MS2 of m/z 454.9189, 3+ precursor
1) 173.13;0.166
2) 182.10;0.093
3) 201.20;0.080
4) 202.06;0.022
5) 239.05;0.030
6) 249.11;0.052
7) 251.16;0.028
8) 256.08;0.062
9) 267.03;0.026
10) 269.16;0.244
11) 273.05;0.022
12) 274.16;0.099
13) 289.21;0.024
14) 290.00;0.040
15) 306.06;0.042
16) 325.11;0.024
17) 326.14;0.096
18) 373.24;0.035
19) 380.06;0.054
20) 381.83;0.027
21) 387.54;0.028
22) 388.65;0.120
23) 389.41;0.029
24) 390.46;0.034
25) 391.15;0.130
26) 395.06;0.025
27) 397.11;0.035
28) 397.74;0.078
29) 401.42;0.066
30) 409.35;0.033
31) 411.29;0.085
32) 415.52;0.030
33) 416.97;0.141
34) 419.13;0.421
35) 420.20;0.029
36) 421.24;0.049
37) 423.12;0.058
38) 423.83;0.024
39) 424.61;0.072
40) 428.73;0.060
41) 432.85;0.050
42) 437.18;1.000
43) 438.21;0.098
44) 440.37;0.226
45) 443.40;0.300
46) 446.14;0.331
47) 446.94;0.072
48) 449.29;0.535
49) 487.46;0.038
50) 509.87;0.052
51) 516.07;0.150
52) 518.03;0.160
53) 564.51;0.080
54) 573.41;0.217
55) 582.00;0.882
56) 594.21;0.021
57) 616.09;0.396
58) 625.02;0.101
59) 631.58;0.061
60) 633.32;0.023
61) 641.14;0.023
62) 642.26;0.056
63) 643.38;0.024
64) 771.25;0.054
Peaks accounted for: 582.00 = y9²⁺; 449.29 = parent-H2O³⁺; 616.09 = b10²⁺; 173.13 = a2; 518.03 = y8²⁺; 411.29 = b10³⁺; 201.20 = b2; 633.32 = y5
Putative peptide: TVKIKC[+57.0215]DKEKN
Confidence in the match: confident
Modifications: carbamidomethylation on C6
Molecular formula: C57H103N17O19S
Monoisotopic mass: 1361.7337 Da
Matched intensity: 30%
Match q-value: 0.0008
Protein: Endoplasmin (HSP90B1, P14625)
Residues: 133-143
Specificity: one end was not made by the enzyme
Order not shown by the fragments: T1-V2, I4-C6, D7-K10

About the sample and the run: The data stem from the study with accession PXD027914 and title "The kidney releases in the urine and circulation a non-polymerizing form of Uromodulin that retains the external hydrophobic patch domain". The sample originates from Homo sapiens. Protein cleavage by chymotrypsin. Fragmentation used: CID. MS2 resolution: low (0.5 m/z tolerance).